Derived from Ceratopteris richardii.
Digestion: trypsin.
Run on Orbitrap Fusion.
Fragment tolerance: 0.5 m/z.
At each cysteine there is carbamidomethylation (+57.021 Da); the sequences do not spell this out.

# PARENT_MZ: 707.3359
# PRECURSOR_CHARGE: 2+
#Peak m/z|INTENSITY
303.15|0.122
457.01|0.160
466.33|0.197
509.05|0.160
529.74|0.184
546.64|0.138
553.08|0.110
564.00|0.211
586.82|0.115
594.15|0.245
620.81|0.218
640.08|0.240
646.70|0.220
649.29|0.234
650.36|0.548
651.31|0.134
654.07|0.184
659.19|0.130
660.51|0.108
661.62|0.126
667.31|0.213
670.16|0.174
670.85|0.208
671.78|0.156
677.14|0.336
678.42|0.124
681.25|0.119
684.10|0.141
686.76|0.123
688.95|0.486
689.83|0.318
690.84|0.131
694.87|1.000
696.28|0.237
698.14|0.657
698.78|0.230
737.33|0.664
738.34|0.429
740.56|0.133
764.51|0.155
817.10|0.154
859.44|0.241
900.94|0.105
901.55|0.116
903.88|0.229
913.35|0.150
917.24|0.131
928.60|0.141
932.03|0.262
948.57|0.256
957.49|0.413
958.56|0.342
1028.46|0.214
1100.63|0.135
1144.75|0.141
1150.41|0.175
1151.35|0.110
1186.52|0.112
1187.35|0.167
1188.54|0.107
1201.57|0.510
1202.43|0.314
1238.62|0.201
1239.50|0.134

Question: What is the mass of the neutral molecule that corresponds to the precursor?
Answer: 1412.657 Da, calculated as (m/z − 1.00728) × 2.

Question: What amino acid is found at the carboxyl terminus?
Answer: Arginine (R)

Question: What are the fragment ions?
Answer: 303.15: y(3); 466.33: y(4); 650.36: y(6); 737.33: y(7); 957.49: y(9); 1201.57: y(11); 764.51: b(7); 948.57: b(9); 698.14: precursor-H2O^2; 651.31: y(6) M+1; 1202.43: y(11) M+1

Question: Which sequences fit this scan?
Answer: IVDEGYSPSYGAR
Confidence in the match: almost certain
Not ruled out: none in contention

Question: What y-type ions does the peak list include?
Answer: y3, y4, y6, y7, y9 and y11.

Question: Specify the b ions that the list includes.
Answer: b7 and b9.